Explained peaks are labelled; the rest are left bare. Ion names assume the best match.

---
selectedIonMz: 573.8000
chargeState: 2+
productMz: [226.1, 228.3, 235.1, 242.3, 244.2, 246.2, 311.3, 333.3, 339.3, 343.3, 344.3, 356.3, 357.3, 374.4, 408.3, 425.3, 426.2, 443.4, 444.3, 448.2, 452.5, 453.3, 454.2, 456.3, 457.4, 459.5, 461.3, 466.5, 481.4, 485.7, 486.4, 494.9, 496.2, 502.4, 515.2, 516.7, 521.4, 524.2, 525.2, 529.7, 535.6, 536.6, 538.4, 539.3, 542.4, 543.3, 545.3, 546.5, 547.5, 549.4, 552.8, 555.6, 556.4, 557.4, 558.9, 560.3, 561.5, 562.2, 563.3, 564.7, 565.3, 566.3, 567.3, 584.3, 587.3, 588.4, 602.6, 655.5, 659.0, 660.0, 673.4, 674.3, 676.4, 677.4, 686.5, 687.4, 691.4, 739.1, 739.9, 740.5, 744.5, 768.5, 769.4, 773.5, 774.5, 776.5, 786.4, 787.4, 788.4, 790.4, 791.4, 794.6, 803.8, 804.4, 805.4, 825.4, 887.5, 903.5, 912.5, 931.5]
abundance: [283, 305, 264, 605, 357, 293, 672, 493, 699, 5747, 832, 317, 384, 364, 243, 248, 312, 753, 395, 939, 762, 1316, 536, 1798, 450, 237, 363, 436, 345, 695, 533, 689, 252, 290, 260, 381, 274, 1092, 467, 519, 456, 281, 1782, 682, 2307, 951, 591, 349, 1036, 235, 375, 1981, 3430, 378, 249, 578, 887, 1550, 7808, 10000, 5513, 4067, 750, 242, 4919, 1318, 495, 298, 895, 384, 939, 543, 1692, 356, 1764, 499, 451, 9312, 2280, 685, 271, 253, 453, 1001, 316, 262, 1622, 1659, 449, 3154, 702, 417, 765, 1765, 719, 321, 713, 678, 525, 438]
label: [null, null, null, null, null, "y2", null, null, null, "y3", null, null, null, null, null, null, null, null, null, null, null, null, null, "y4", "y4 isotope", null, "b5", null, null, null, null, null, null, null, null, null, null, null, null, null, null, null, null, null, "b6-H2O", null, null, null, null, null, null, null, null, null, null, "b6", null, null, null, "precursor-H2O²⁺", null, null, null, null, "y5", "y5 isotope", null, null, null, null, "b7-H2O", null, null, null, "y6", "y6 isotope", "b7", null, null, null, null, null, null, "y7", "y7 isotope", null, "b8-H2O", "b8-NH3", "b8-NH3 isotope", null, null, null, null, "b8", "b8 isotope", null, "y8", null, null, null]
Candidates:
1) TGTNSVMIPAR	99%
Modified residues: none
Calculated monoisotopic mass: 1145.5863 Da
Precursor mass error: -0.7 ppm
Matched intensity: 34%
Precursor neutral mass: 1145.585 Da
Residues whose order the peaks leave open: T1-T3, A10-R11

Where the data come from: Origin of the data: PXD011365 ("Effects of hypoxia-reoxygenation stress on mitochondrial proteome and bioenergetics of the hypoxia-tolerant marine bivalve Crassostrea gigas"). The biological source of the sample is Magallana gigas. Experimental condition: material: gill mitochondria; extract: phosphoprotein-enriched mitochondrial proteins. Cleaved with trypsin. MS2 resolution: low (0.5 m/z tolerance).